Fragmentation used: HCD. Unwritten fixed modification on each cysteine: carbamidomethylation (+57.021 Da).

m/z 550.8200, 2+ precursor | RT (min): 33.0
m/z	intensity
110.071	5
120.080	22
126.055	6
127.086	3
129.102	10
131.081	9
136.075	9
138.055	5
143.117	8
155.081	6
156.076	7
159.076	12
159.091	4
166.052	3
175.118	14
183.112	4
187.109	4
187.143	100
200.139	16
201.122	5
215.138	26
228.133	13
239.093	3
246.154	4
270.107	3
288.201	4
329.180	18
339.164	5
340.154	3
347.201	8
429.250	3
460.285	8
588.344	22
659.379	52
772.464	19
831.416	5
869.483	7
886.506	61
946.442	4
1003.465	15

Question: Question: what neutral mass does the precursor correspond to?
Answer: Evaluating 2 × (m/z − 1.00728) gives 1099.625 Da.

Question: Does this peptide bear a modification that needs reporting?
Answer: Nope.

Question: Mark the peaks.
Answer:
175.12  y1
187.14  a2
200.14  internal LN-CO
215.14  b2
228.13  internal LN
246.15  y2
329.18  b3
347.20  y3
460.29  y4
588.34  y5
659.38  y6
772.46  y7
869.48  y8-NH3
886.51  y8

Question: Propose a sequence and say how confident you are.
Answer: TLNLAQLTAR (prob. 90%)

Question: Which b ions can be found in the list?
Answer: b2 and b3.